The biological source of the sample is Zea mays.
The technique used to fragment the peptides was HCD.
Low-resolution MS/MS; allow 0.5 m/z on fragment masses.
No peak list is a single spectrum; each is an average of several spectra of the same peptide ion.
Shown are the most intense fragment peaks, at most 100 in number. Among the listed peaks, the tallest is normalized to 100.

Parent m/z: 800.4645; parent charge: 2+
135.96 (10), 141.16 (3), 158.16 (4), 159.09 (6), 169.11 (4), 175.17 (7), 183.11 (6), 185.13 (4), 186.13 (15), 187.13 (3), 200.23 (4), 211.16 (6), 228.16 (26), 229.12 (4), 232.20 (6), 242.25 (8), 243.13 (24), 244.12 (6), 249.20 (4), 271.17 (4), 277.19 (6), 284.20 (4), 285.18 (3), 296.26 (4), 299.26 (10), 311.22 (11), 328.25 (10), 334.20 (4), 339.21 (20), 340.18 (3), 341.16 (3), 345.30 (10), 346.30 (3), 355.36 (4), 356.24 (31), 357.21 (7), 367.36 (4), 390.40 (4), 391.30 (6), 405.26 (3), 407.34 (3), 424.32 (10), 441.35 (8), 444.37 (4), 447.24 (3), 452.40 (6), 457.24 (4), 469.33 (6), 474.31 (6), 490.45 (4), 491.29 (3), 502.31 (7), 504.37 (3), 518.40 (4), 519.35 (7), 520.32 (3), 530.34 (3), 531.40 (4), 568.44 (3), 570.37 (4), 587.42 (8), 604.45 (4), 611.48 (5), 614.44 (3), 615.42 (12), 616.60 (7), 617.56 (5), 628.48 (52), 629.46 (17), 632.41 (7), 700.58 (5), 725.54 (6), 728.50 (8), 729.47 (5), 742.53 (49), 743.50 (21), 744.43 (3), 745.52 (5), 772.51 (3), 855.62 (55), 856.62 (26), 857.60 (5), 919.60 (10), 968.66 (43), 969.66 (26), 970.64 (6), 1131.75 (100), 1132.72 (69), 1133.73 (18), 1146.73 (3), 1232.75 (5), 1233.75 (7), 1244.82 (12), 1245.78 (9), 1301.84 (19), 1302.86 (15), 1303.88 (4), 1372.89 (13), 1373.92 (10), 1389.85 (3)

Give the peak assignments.
y1 +R = 175.17; y2 +G = 232.20; y3 +L = 345.30; y4 +V = 444.37; y5 +S = 531.40; y6 +P = 628.48; y7 +N = 742.53; y8 +L = 855.62; y9 +L = 968.66; y10 +Y = 1131.75; y11 +I = 1244.82; y12 +G = 1301.84; y13 +A = 1372.89; b2 +IN = 228.16; b3 +A = 299.26; b4 +G = 356.24; b5 +I = 469.33; b6 +Y = 632.41; b7 +L = 745.52; y1-NH3 = 158.16; y6-NH3 = 611.48; y7-NH3 = 725.54; b2-NH3 = 211.16; b4-NH3 = 339.21; b5-NH3 = 452.40; b6-H2O = 614.44; b6-NH3 = 615.42; b7-NH3 = 728.50; a2 = 200.23; a3 = 271.17; a5 = 441.35; a6 = 604.45; a4 or y3-NH3 = 328.25; b4+i = 357.21; y6+i = 629.46; b7-NH3+i = 729.47; y7+i = 743.50; y8+i = 856.62; y9+i = 969.66; y10+i = 1132.72; y11+i = 1245.78; y12+i = 1302.86; y13+i = 1373.92

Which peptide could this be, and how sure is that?
INAGIYLLNPSVLGR
Posterior probability: 0.99

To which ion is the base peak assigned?
The peak at m/z 1131.75 is y10: the last 10 residues (YLLNPSVLGR), charge 1+.

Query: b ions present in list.
b2, b3, b4, b5, b6 and b7.

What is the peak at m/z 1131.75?
The ion observed at m/z 1131.75 is y10. It represents the last 10 residues (YLLNPSVLGR), charge 1+.